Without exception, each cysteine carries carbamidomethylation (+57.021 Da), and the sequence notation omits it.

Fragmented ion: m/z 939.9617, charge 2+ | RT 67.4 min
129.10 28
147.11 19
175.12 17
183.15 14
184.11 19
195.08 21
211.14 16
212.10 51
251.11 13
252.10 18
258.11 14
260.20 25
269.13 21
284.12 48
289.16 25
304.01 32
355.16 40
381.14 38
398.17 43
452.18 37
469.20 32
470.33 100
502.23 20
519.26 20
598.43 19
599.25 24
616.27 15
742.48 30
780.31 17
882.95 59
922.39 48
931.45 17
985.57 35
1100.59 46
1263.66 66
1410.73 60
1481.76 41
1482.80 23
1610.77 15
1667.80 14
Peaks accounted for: 147.11 = y1 +K, 260.20 = y2 +L, 470.33 = y4 +PI, 598.43 = y5 +K, 742.48 = y7 +GS, 985.57 = y9 +NE, 1100.59 = y10 +D, 1263.66 = y11 +Y, 1410.73 = y12 +F, 1481.76 = y13 +A, 882.95 = y16^2+ +PGE, 212.10 = b2 +NP, 269.13 = b3 +G, 398.17 = b4 +E, 469.20 = b5 +A, 616.27 = b6 +F, 129.10 = y1-H2O, 195.08 = b2-NH3, 251.11 = b3-H2O, 252.10 = b3-NH3, 381.14 = b4-NH3, 452.18 = b5-NH3, 599.25 = b6-NH3, 184.11 = a2, 931.45 = precursor-NH3^2+, 183.15 = internal PI-CO, 211.14 = internal PI, 258.11 = internal GEA, 284.12 = internal PGE, 355.16 = internal PGEA, 502.23 = internal PGEAF
Peptide matches:
#1 NPGEAFYDNEGSKPILK | 99%
Chemical formula: C84H127N21O28
Calculated mass: 1877.9159 Da
Precursor mass error: -3.8 ppm
Explained intensity: 83%
Backbone bonds with an ion: 13 of 16
Protein's organism: Helicobacter cinaedi
Precursor neutral mass: 1877.909 Da
Residues the ladder does not order: N9-E10, G11-S12, P14-I15

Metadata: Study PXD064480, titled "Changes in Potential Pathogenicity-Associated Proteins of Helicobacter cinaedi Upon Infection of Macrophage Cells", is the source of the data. The sample originates from Helicobacter cinaedi CCUG 18818 = ATCC BAA-847. The sample: strain: ATCC BAA-847. Enzyme used for proteolysis: trypsin. Acquisition instrument: Q Exactive HF.